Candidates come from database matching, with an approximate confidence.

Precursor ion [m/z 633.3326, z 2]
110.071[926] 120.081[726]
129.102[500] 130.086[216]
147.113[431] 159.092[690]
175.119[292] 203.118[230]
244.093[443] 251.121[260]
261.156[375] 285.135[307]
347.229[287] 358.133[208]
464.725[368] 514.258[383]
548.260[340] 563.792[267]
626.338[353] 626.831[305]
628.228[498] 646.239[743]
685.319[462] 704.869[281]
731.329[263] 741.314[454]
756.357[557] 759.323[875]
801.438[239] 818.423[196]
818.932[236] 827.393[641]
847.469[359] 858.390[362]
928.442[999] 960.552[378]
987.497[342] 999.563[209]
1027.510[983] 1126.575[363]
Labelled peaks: 147.113: y1 +K; 347.229: y3 +SL; 847.469: y7; 960.552: y8 +L; 129.102: y1-H2O; 130.086: y1-NH3; 159.092: W immonium
Putative peptide: ASM[+15.9949]LNTWVSLK, 90%
Formula: C56H92N14O17S; Backbone bonds with an ion: 4 of 10; Residues the ladder does not order: A1-M3, N5-V8, S9-L10

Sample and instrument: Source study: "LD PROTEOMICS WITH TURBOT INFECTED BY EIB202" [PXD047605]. Sampled organism(s): Scophthalmus maximus. Sample conditions: material: liver lipid droplets; time: 48 hours post-injection; treatment: PBS injection (control). The enzyme used for digestion was trypsin. Recorded with HCD fragmentation (instrument: Q Exactive HF).